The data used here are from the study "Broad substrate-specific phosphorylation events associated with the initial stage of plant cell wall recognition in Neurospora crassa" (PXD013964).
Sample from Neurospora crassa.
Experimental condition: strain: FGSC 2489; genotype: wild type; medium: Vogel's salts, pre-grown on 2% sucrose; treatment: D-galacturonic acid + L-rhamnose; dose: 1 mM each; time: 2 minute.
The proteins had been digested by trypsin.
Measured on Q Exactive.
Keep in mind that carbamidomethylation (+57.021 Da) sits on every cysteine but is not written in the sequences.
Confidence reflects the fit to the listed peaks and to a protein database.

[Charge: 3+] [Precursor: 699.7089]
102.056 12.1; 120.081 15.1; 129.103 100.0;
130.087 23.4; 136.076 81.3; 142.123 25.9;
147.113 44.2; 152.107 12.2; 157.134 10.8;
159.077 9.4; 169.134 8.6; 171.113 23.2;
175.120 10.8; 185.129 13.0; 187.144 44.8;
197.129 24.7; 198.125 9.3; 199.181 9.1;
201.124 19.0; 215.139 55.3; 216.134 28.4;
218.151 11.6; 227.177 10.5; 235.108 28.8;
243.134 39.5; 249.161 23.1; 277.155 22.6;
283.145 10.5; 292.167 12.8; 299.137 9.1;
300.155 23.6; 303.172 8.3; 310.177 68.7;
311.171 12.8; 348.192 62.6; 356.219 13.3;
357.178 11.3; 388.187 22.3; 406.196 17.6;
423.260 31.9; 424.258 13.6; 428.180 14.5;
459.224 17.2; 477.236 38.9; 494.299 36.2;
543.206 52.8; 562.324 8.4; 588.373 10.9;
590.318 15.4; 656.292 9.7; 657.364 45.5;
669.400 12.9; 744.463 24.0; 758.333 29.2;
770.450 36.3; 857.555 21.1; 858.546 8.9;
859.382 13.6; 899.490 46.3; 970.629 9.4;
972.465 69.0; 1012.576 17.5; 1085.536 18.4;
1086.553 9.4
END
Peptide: LTSKPSNEDLLEIYALYK (near certain)
Modified residues: none
Monoisotopic mass: 2096.1041 Da
Intensity explained: 74%
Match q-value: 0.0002
Organism: Neurospora crassa
Precursor neutral mass: 2096.105 Da
Stretches of unproven order: L1-T2, S3-D9
Assignments: 129.103 (y1-H2O); 136.076 (imm. Y); 972.465 (b9); 310.177 (y2); 348.192 (int IYA); 215.139 (b2); 543.206 (int PSNED); 899.490 (y7); 657.364 (y5); 187.144 (a2); 147.113 (y1); 243.134 (int LE); 477.236 (int EIYA); 770.450 (y6); 494.299 (y4); 423.260 (y3); 235.108 (int YA); 216.134 (int SK); 197.129 (b2-H2O); 130.087 (y1-NH3); 249.161 (int IY-CO); 277.155 (int IY); 388.187 (int EIY-H2O); 406.196 (int EIY); 1012.576 (y8); 428.180 (int PSNE); 356.219 (int LLE); 185.129 (int AL); 292.167 (y2-H2O); 102.056 (imm. E); 157.134 (int AL-CO); 227.177 (int LL); 656.292 (int PSNEDL); 198.125 (int SK-H2O); 199.181 (int LL-CO); 299.137 (int PSN)